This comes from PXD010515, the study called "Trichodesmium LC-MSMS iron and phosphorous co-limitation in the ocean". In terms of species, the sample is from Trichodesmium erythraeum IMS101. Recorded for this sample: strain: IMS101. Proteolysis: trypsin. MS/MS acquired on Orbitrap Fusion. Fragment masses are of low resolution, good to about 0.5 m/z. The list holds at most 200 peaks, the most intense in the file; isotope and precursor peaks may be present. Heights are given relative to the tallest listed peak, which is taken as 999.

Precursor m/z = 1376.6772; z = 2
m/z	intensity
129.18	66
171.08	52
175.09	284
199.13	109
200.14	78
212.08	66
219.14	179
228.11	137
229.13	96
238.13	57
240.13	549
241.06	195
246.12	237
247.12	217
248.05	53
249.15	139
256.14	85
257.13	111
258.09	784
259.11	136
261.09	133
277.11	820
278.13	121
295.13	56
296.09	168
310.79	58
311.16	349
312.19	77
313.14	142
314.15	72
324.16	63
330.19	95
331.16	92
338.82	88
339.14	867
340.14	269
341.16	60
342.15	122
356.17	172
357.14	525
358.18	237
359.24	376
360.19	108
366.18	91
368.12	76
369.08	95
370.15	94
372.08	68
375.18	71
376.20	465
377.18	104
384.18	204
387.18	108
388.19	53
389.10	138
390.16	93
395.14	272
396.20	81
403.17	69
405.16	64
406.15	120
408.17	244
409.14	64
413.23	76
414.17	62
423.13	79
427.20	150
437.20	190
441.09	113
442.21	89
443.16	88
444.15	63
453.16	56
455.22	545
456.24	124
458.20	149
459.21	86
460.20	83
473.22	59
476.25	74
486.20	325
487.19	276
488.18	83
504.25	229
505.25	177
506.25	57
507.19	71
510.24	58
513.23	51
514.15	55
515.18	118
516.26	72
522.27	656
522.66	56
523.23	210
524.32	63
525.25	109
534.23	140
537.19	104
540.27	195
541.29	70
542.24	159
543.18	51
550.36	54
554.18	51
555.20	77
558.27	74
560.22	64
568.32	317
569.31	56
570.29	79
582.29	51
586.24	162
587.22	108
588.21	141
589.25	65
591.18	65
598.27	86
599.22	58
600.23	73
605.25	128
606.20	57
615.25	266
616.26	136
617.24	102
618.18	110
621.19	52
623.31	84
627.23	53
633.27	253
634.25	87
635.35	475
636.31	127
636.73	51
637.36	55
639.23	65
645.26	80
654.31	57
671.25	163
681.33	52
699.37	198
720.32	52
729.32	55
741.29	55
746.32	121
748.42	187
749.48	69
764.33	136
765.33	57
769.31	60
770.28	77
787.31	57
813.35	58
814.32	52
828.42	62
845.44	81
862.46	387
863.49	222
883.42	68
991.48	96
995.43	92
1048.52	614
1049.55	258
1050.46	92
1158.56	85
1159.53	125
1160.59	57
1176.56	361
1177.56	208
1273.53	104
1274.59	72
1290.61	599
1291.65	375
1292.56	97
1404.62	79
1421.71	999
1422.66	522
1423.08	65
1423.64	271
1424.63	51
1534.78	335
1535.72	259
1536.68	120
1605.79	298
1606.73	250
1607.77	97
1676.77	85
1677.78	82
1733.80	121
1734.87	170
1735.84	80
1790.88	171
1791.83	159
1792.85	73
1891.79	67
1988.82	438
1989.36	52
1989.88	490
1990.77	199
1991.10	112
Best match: EQVFEMPTGGAAIMNQGENLLYLAR (prob. 99%)
Mods: none | Molecular formula: C120H190N32O38S2 | Calculated mass: 2751.3360 Da | Error: +1.4 ppm | Backbone bonds with an ion: 22 of 24 | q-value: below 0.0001 | Organism: Trichodesmium erythraeum
Annotation:
175.09,y1
228.11,y2-H2O
240.13,b2-H2O
246.12,y2
258.09,b2
339.14,b3-H2O
342.15,y3-NH3
357.14,b3
359.24,y3
360.19,y3 iso1
476.25,a4
486.20,b4-H2O
504.25,b4
522.27,y4
605.25,a5
615.25,b5-H2O
633.27,b5
634.25,b5 iso1
635.35,y5
636.31,y5 iso1
746.32,b6-H2O
748.42,y6
749.48,y6 iso1
764.33,b6
765.33,b6 iso1
845.44,y7-NH3
862.46,y7
863.49,y7 iso1
991.48,y8
1048.52,y9
1049.55,y9 iso1
1158.56,y10-H2O
1159.53,y10-NH3
1160.59,y10-NH3 iso1
1176.56,y10
1177.56,y10 iso1
1290.61,y11
1291.65,y11 iso1
1404.62,y12-NH3
1421.71,y12
1422.66,y12 iso1
1534.78,y13
1535.72,y13 iso1
1605.79,y14
1606.73,y14 iso1
1676.77,y15
1677.78,y15 iso1
1733.80,y16
1790.88,y17
1791.83,y17 iso1
1988.82,y19